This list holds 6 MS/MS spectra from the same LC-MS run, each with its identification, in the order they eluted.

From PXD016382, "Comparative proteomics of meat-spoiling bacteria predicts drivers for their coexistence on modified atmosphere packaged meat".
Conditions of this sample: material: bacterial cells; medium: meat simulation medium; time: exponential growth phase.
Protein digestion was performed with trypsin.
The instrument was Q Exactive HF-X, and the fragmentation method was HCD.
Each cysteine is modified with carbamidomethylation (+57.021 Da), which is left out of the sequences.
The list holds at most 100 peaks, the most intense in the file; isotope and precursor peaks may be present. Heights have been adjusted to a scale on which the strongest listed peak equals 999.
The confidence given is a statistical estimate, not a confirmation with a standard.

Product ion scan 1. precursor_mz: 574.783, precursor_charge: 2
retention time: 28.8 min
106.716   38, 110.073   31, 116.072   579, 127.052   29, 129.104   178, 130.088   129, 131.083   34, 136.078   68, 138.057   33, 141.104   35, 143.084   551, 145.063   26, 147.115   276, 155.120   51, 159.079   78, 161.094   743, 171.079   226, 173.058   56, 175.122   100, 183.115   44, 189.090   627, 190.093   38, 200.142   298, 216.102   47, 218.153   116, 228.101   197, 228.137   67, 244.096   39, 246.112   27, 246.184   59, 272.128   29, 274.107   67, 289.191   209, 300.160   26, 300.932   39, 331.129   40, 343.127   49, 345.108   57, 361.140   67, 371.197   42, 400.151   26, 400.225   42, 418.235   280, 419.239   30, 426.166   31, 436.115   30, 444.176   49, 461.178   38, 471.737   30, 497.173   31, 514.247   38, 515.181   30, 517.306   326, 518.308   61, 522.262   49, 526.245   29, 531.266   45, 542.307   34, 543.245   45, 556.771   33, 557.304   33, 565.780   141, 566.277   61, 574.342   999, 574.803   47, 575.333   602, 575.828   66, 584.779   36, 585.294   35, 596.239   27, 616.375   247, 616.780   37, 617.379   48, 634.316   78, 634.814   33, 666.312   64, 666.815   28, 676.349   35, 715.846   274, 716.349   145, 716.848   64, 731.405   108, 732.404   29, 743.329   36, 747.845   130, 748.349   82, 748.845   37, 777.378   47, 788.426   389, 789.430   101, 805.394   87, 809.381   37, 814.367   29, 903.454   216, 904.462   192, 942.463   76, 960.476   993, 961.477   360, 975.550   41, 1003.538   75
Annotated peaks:
y10 960.476
a2 161.094
b2 189.090
internal-AA 143.084
y8 788.426
y10 iso1 961.477
y5 517.306
y2-H2O 200.142
y4 418.235
y1 147.115
y6 616.375
b2-H2O 171.079
y9 903.454
y3 289.191
b3-H2O 228.101
y9 iso1 904.462
y1-H2O 129.104
prec-H2O 2+ 565.780
y1-NH3 130.088
y2 218.153
y7 731.405
y8 iso1 789.430
internal-TG 159.079
y10-H2O 942.463
b4 361.140
internal-TGD 274.107
y5 iso1 518.308
prec-H2O 2+ iso1 566.277
internal-GDGD 345.108
internal-GD 173.058
b4-H2O 343.127
y11-H2O 2+ 522.262
y6 iso1 617.379
y11 2+ 531.266
y4-H2O 400.225
internal-GDVV 371.197
internal-TGDG 331.129
b2 iso1 190.093
internal-TG-CO 131.083
b6-H2O 515.181
y4 iso1 419.239
y10-H2O 2+ 471.737
internal-GDV 272.128
y7 iso1 732.404
b3 246.112
internal-VEA 300.160
internal-GD-CO 145.063
b5-H2O 400.151
Ranked matches:
#1 STGDGDVVEAAK: 99%
Theoretical neutral mass: 1147.5357 Da
Backbone bonds with an ion: 11 of 11
Measured neutral mass: 1147.551 Da
Order not fixed by the main ion series: none

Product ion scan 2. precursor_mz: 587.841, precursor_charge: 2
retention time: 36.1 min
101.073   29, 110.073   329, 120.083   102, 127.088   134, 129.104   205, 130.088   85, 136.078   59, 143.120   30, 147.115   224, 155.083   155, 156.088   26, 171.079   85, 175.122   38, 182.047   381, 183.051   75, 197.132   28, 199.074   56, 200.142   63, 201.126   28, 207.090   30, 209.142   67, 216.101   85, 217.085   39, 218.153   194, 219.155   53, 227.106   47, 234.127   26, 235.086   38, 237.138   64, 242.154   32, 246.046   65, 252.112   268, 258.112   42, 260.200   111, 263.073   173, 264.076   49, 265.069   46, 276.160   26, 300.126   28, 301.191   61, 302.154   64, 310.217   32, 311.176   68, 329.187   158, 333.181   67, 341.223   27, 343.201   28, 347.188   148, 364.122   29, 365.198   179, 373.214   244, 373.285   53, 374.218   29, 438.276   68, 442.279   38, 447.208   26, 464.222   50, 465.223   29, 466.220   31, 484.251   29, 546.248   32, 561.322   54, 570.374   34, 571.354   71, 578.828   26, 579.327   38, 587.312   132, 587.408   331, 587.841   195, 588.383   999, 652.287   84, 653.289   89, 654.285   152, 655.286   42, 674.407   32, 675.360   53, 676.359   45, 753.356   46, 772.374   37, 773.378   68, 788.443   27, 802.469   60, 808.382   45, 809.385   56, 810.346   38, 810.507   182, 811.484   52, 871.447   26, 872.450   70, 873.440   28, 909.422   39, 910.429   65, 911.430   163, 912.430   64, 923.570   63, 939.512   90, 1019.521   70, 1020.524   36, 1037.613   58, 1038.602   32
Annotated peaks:
immonium H 110.073
b2 252.112
y3 373.214
y1 147.115
y1-H2O 129.104
prec 2+ 587.841
b3 365.198
b3-H2O 347.188
y1-NH3 130.088
internal-PVLQ 438.276
y8 923.570
b7 802.469
y9 1037.613
b5 561.322
prec-NH3 2+ 579.327
b2-NH3 235.086
internal-IPV 310.217
b6 674.407
immonium Q 101.073
y4-NH3 484.251
y3 iso1 374.218
internal-VLQ 341.223
y2 276.160
Ranked matches:
#1 HNIPVLQPEK: 99%
Theoretical neutral mass: 1173.6506 Da
Backbone bonds with an ion: 8 of 9
Measured neutral mass: 1173.667 Da
Order not fixed by the main ion series: P4-V5
Likely co-fragmented peptide: DM(+15.99)TGVGMMDAK [z=2] - y2 218.153, b2 263.073, y3 333.181, b3 364.122, y4 464.222, y6 652.287, y8 808.382

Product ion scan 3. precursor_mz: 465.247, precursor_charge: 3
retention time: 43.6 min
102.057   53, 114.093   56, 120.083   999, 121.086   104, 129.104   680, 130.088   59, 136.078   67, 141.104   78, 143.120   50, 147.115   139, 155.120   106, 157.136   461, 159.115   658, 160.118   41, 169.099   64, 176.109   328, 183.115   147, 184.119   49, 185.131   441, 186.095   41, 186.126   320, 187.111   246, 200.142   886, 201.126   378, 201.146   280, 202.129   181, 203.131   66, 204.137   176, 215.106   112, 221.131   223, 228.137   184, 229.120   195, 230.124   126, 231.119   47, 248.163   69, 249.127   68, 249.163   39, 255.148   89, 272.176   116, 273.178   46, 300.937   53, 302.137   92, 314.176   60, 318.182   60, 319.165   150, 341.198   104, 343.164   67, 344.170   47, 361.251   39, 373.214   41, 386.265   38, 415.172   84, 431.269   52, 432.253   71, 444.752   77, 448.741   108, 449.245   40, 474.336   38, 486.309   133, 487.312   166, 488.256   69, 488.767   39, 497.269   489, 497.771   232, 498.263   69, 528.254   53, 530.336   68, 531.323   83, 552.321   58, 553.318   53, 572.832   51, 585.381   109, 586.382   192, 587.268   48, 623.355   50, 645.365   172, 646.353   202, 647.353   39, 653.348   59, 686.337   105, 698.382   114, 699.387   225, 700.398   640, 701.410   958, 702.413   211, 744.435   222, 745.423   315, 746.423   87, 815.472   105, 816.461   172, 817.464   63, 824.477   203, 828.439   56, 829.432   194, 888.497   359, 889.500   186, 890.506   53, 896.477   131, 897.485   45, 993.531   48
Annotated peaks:
y1-H2O 129.104
a2 159.115
y9 2+ 497.269
y2-H2O 186.126
b2 187.111
y9 2+ iso1 497.771
y2 204.137
y1 147.115
y8 896.477
y8 2+ 448.741
y6 686.337
y3 341.198
b3 302.137
b5 498.263
b2-H2O 169.099
y1-NH3 130.088
y9 993.531
y5 587.268
y8 iso1 897.485
a2 iso1 160.118
y8 2+ iso1 449.245
Ranked matches:
#1 SVDVPPIVMDHGK: 99%
Theoretical neutral mass: 1392.7071 Da
Backbone bonds with an ion: 9 of 12
Measured neutral mass: 1392.719 Da
Order not fixed by the main ion series: S1-V2, P6-I7, M9-D10
Likely co-fragmented peptide: LAVDVLNGK [z=2] - b2 185.131, y3 318.182, y4 431.269, y5 530.336, y6 645.365, y7 744.435, y8 815.472

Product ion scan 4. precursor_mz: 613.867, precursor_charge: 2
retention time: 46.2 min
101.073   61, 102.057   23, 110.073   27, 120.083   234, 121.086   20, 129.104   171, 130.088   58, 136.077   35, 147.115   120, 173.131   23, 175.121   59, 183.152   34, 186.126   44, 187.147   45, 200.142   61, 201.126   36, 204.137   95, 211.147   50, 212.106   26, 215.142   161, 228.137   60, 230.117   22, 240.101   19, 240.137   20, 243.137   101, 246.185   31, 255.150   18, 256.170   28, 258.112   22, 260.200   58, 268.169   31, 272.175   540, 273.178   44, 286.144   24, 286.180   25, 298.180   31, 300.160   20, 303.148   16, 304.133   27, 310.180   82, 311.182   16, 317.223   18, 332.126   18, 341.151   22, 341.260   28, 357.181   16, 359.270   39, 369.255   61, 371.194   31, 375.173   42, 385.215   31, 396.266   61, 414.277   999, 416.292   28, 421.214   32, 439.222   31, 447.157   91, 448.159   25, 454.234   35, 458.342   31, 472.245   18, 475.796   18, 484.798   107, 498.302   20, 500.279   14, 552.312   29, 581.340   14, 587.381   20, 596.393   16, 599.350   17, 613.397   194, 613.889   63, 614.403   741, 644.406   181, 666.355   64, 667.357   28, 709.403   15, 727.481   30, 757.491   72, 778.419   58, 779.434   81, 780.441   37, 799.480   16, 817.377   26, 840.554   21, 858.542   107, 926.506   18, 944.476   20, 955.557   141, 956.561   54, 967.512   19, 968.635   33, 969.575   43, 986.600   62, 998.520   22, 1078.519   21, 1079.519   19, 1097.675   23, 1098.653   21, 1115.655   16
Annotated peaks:
y2 272.175
b9 955.557
y1 175.121
b9 iso1 956.561
b2 186.126
y2 iso1 273.178
immonium E 102.057
y2-NH3 255.150
Ranked matches:
#1 KGLSLEVIDPR: 98%
Theoretical neutral mass: 1225.7030 Da
Backbone bonds with an ion: 3 of 10
Measured neutral mass: 1225.719 Da
Order not fixed by the main ion series: K1-G2, L3-D9

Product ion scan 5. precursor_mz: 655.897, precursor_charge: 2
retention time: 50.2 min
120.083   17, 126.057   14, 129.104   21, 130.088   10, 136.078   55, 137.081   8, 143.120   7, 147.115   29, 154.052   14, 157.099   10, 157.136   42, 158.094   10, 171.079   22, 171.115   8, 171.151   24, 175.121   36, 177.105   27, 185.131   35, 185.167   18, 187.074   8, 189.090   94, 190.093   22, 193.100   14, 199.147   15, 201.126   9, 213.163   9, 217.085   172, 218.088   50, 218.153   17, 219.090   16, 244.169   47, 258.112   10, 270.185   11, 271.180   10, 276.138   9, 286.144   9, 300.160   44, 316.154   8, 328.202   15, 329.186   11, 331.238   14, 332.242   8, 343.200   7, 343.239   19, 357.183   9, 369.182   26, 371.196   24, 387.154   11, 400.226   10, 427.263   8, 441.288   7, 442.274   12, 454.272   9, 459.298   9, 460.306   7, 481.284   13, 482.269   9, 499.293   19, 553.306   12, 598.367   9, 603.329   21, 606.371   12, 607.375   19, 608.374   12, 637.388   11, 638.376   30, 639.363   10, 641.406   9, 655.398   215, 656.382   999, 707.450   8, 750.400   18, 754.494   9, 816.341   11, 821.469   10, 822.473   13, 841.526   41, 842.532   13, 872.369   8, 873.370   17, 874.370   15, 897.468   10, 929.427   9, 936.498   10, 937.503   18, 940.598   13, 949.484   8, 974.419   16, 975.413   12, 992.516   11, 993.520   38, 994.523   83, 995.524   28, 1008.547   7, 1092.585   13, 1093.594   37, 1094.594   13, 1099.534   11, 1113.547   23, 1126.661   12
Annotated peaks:
y2 244.169
b3 300.160
a2 157.136
y8 841.526
b2 185.131
y1 147.115
b4 371.196
y1-H2O 129.104
y3 343.239
y9 940.598
y8 iso1 842.532
y11 1126.661
y1-NH3 130.088
y6 641.406
y7 754.494
a4 343.200
Ranked matches:
#1 LADAVSIQAVVPK: 99%
Theoretical neutral mass: 1309.7606 Da
Backbone bonds with an ion: 9 of 12
Measured neutral mass: 1309.779 Da
Order not fixed by the main ion series: L1-A2, Q8-V10
Likely co-fragmented peptide: SEVGDDVFQLAK [z=2] - b2 217.085, y2 218.153, b3 316.154, y3 331.238, y4 459.298, y5 606.371, y9 992.516

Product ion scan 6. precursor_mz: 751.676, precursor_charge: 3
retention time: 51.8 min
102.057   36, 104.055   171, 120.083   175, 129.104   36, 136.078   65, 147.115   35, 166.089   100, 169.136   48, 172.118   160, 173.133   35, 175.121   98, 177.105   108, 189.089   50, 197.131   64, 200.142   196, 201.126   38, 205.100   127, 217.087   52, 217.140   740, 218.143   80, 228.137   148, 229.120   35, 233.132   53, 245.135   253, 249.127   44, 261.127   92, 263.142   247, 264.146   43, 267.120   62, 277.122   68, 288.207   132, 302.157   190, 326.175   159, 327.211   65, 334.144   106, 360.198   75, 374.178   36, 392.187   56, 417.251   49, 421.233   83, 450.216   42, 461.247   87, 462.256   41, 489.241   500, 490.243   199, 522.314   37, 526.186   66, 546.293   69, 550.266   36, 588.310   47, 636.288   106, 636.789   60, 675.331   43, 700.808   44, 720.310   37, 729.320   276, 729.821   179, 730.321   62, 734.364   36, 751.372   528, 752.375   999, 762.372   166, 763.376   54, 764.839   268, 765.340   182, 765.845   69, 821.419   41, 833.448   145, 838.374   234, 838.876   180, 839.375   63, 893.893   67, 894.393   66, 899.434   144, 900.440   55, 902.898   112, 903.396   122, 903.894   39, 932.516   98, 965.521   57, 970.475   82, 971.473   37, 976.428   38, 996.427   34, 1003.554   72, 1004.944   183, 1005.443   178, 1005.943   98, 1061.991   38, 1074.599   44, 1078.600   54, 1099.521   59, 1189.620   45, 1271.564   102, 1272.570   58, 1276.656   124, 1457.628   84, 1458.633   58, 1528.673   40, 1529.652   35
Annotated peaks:
a2 217.140
y13 2+ 729.320
y14 2+ 764.839
b2 245.135
y15 2+ 838.374
b3 302.157
y18 2+ 1004.944
y14 2+ iso1 765.340
y15 2+ iso1 838.876
y13 2+ iso1 729.821
y18 2+ iso1 1005.443
immonium F 120.083
immonium M 104.055
y6 762.372
y7 899.434
y2 288.207
internal-GF 205.100
y16 2+ iso1 903.396
y16 2+ 902.898
internal-GF-CO 177.105
y11 2+ 636.288
internal-GFE 334.144
y11 1271.564
y1 175.121
y18 2+ iso2 1005.943
y13 1457.628
y8 970.475
a2 iso1 218.143
y4 546.293
y14 2+ iso2 765.845
internal-FE 277.122
y16-H2O 2+ 893.893
y16-H2O 2+ iso1 894.393
y15 2+ iso2 839.375
y13 2+ iso2 730.321
y11 2+ iso1 636.789
y9 1099.521
y11 iso1 1272.570
y13 iso1 1458.633
y7 iso1 900.440
y6 iso1 763.376
y3 417.251
y12 2+ 700.808
internal-FE-CO 249.127
y7 2+ 450.216
y14 1528.673
y16 2+ iso2 903.894
y17 2+ 976.428
y13-H2O 2+ 720.310
y8 iso1 971.473
immonium E 102.057
y9 2+ 550.266
Ranked matches:
#1 MLGFEFAGEGDEAHSEEELR: 99%
Theoretical neutral mass: 2251.9692 Da
Backbone bonds with an ion: 16 of 19
Measured neutral mass: 2252.006 Da
Order not fixed by the main ion series: M1-L2, G10-D11, S15-E16